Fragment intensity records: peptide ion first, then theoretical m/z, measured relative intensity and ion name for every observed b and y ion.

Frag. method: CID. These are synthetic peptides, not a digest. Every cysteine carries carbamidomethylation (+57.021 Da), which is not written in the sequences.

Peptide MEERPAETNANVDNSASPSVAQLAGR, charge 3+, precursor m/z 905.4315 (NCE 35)
[898.510,999] [y(9)+]; [985.543,863] [y(10)+]; [865.376,520] [b(16)++]; [829.857,410] [b(15)++]; [1056.580,373] [y(11)+];
[615.357,353] [y(6)+]; [1242.077,239] [b(24)++]; [671.806,216] [b(12)++]; [449.759,210] [y(9)++]; [1372.682,155] [y(14)+];
[1206.558,143] [b(23)++]; [1143.612,138] [y(12)+]; [1243.537,138] [b(11)+]; [1050.469,133] [b(20)++]; [843.367,127] [b(7)+];
[729.320,117] [b(13)++]; [1150.016,114] [b(22)++]; [786.341,107] [b(14)++]; [714.324,106] [b(6)+]; [714.426,106] [y(7)+];
[1085.987,104] [b(21)++]; [544.320,103] [y(5)+]; [1129.494,101] [b(10)+]; [801.458,101] [y(8)+]; [1342.606,94] [b(12)+];
[1058.457,77] [b(9)+]; [416.262,77] [y(4)+]; [493.275,74] [y(10)++]; [1457.633,73] [b(13)+]; [1257.655,71] [y(13)+];
[622.272,69] [b(11)++]; [885.940,67] [y(18)++]; [1816.777,56] [b(17)+]; [1085.030,50] [y(22)++]; [1000.934,47] [b(19)++];
[1000.985,47] [y(20)++]; [944.414,45] [b(8)+]; [303.178,44] [y(3)+]; [1270.588,43] [b(25)++]; [828.919,41] [y(17)++];
[546.234,37] [b(4)+]; [686.844,32] [y(14)++]; [1729.745,29] [b(16)+]; [957.418,26] [b(18)++]; [1571.675,20] [b(14)+];
[1471.750,19] [y(15)+]; [736.379,19] [y(15)++]; [936.464,16] [y(19)++]; [629.331,15] [y(13)++]; [793.400,14] [y(16)++];
[565.251,14] [b(10)++]; [1036.504,11] [y(21)++]; [401.233,10] [y(8)++]; [390.133,9] [b(3)+]; [1227.602,8] [y(24)++];
[1658.708,7] [b(15)+]; [472.711,7] [b(8)++]; [643.287,6] [b(5)+]; [1163.081,6] [y(23)++]; [1585.793,5] [y(16)+];
[422.187,4] [b(7)++]; [1292.123,4] [y(25)++]; [572.309,3] [y(12)++]; [322.147,1] [b(5)++]; [261.090,1] [b(2)+]

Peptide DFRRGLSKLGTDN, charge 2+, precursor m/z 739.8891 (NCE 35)
[673.862,999] [b(12)++]; [616.349,249] [b(11)++]; [682.376,232] [y(12)++]; [575.305,13] [b(4)+]; [904.473,13] [y(9)+];
[608.841,12] [y(11)++]; [480.772,10] [b(8)++]; [519.241,9] [y(5)+]; [537.314,8] [b(9)++]; [647.336,7] [y(6)+];
[632.326,5] [b(5)+]; [1060.575,4] [y(10)+]; [419.204,4] [b(3)+]; [565.825,4] [b(10)++]; [832.442,4] [b(7)+];
[960.537,4] [b(8)+]; [406.157,2] [y(4)+]; [416.725,2] [b(7)++]; [847.452,1] [y(8)+]; [367.688,1] [y(7)++];
[745.410,1] [b(6)+]; [373.209,1] [b(6)++]; [349.135,1] [y(3)+]; [1130.643,1] [b(10)+]; [1073.621,1] [b(9)+];
[1346.718,1] [b(12)+]; [248.088,1] [y(2)+]; [424.230,1] [y(8)++]; [1216.676,1] [y(11)+]; [734.368,1] [y(7)+];
[263.103,1] [b(2)+]; [324.172,1] [y(6)++]

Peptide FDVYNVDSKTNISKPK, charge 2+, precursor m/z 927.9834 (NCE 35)
[796.936,999] [y(14)++]; [1117.621,470] [y(10)+]; [1611.801,391] [b(14)+]; [1002.594,385] [y(9)+]; [747.402,329] [y(13)++];
[787.467,294] [y(7)+]; [738.346,274] [b(6)+]; [853.373,247] [b(7)+]; [1396.674,210] [b(12)+]; [1216.690,186] [y(11)+];
[1330.733,163] [y(12)+]; [459.293,132] [y(4)+]; [854.449,131] [y(15)++]; [665.870,130] [y(12)++]; [639.277,118] [b(5)+];
[686.420,112] [y(6)+]; [915.562,110] [y(8)+]; [1483.706,102] [b(13)+]; [362.171,87] [b(3)+]; [806.404,80] [b(14)++];
[1283.590,70] [b(11)+]; [372.261,58] [y(3)+]; [1169.547,55] [b(10)+]; [742.357,51] [b(13)++]; [525.234,48] [b(4)+];
[559.314,48] [y(10)++]; [572.377,48] [y(5)+]; [1068.500,41] [b(9)+]; [1493.796,32] [y(13)+]; [642.299,31] [b(11)++];
[940.405,28] [b(8)+]; [585.277,26] [b(10)++]; [458.285,19] [y(8)++]; [263.103,10] [b(2)+]; [1708.854,7] [b(15)+];
[1707.891,2] [y(15)+]

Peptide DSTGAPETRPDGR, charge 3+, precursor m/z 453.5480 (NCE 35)
[528.265,999] [y(10)++]; [464.236,782] [y(8)++]; [578.789,679] [y(11)++]; [529.225,643] [b(6)+]; [432.173,296] [b(5)+];
[444.220,283] [y(4)+]; [499.754,235] [y(9)++]; [351.188,130] [y(6)++]; [203.066,93] [b(2)+]; [175.119,83] [y(1)+];
[232.140,58] [y(2)+]; [304.114,49] [b(3)+]; [564.252,45] [b(11)++]; [622.305,35] [y(12)++]; [361.135,33] [b(4)+];
[592.763,19] [b(12)++]; [600.321,12] [y(5)+]; [300.664,8] [y(5)++]; [658.268,8] [b(7)+]; [458.212,5] [b(9)++];
[506.738,5] [b(10)++]; [347.167,5] [y(3)+]; [915.417,1] [b(9)+]; [701.369,1] [y(6)+]; [830.411,1] [y(7)+]

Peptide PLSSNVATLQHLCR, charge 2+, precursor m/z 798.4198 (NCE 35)
[998.520,999] [y(8)+]; [927.483,515] [y(7)+]; [713.351,453] [y(5)+]; [585.293,433] [y(4)+]; [693.351,350] [y(12)++];
[826.435,292] [y(6)+]; [770.404,290] [b(8)+]; [598.320,235] [b(6)+]; [1097.588,226] [y(9)+]; [448.234,130] [y(3)+];
[1261.690,130] [b(12)+]; [1211.631,115] [y(10)+]; [1148.606,115] [b(11)+]; [1385.695,115] [y(12)+]; [335.150,111] [y(2)+];
[649.835,90] [y(11)++]; [669.357,90] [b(7)+]; [1011.547,86] [b(10)+]; [464.245,79] [y(7)++]; [499.251,79] [b(5)+];
[749.893,77] [y(13)++]; [1421.721,69] [b(13)+]; [1298.663,59] [y(11)+]; [883.488,59] [b(9)+]; [298.176,48] [b(3)+];
[606.319,26] [y(10)++]; [711.364,22] [b(13)++]; [385.208,17] [b(4)+]; [1498.779,11] [y(13)+]; [549.298,10] [y(9)++];
[631.349,4] [b(12)++]

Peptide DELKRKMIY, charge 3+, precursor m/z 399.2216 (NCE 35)
[507.792,999] [b(8)++]; [476.294,841] [y(7)++]; [182.081,511] [y(1)+]; [385.730,180] [b(6)++]; [245.077,169] [b(2)+];
[419.752,124] [y(6)++]; [540.815,103] [y(8)++]; [451.250,74] [b(7)++]; [295.165,39] [y(2)+]; [770.452,27] [b(6)+];
[358.161,16] [b(3)+]; [554.301,16] [y(4)+]; [486.256,15] [b(4)+]; [321.682,11] [b(5)++]; [277.654,9] [y(4)++];
[710.402,7] [y(5)+]; [426.206,6] [y(3)+]; [243.632,4] [b(4)++]; [642.357,2] [b(5)+]; [901.492,1] [b(7)+];
[838.497,1] [y(6)+]

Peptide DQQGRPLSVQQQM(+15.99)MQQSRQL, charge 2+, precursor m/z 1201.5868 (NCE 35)
[1144.073,999] [y(19)++]; [1136.040,132] [b(19)++]; [1072.010,66] [b(18)++]; [585.274,48] [b(5)+]; [1817.900,48] [y(15)+];
[890.451,36] [y(7)+]; [981.511,34] [b(9)+]; [1237.628,32] [b(11)+]; [1109.570,32] [b(10)+]; [1365.687,31] [b(12)+];
[909.453,23] [y(15)++]; [1016.015,23] [y(17)++]; [1165.545,22] [y(9)+]; [1607.763,20] [y(13)+]; [759.411,19] [y(6)+];
[1080.044,19] [y(18)++]; [1421.662,19] [y(11)+]; [1293.604,17] [y(10)+]; [631.352,17] [y(5)+]; [795.411,16] [b(7)+];
[882.443,16] [b(8)+]; [1899.880,14] [b(16)+]; [1037.487,13] [y(8)+]; [1520.731,11] [y(12)+]; [1643.763,10] [b(14)+];
[987.504,10] [y(16)++]; [416.262,9] [y(3)+]; [950.444,9] [b(16)++]; [1771.821,9] [b(15)+]; [503.294,8] [y(4)+];
[1512.722,8] [b(13)+]; [886.414,7] [b(15)++]; [822.385,5] [b(14)++]; [1720.847,5] [y(14)+]; [429.173,4] [b(4)+];
[860.927,4] [y(14)++]; [682.327,4] [b(6)+]; [760.869,4] [y(12)++]; [372.151,2] [b(3)+]; [647.306,2] [y(10)++];
[804.385,2] [y(13)++]; [683.347,1] [b(12)++]; [1986.912,1] [b(17)+]; [619.318,1] [b(11)++]; [555.289,1] [b(10)++];
[711.335,1] [y(11)++]

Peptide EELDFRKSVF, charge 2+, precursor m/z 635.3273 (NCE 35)
[506.285,999] [y(8)++]; [552.788,848] [b(9)++]; [392.229,589] [y(6)++]; [783.451,577] [y(6)+]; [570.806,425] [y(9)++];
[898.478,288] [y(7)+]; [503.254,210] [b(8)++]; [449.743,193] [y(7)++]; [918.468,193] [b(7)+]; [1011.562,170] [y(8)+];
[259.092,127] [b(2)+]; [480.282,106] [y(4)+]; [487.203,88] [b(4)+]; [265.155,74] [y(2)+]; [790.373,73] [b(6)+];
[1005.500,48] [b(8)+]; [1104.568,44] [b(9)+]; [352.187,31] [y(3)+]; [372.177,23] [b(3)+]; [459.738,19] [b(7)++];
[318.695,13] [y(5)++]; [1140.605,3] [y(9)+]; [634.272,2] [b(5)+]; [636.383,2] [y(5)+]

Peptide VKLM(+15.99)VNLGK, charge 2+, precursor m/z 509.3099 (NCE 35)
[790.449,999] [y(7)+]; [459.776,493] [y(8)++]; [677.365,210] [y(6)+]; [228.171,177] [b(2)+]; [530.330,93] [y(5)+];
[431.261,84] [y(4)+]; [814.486,63] [b(7)+]; [871.507,61] [b(8)+]; [341.255,55] [b(3)+]; [587.359,50] [b(5)+];
[204.134,47] [y(2)+]; [317.218,36] [y(3)+]; [488.290,36] [b(4)+]; [701.401,25] [b(6)+]; [395.728,16] [y(7)++];
[918.544,8] [y(8)+]; [147.113,6] [y(1)+]; [436.257,4] [b(8)++]; [407.746,3] [b(7)++]; [339.186,2] [y(6)++];
[294.183,1] [b(5)++]; [265.668,1] [y(5)++]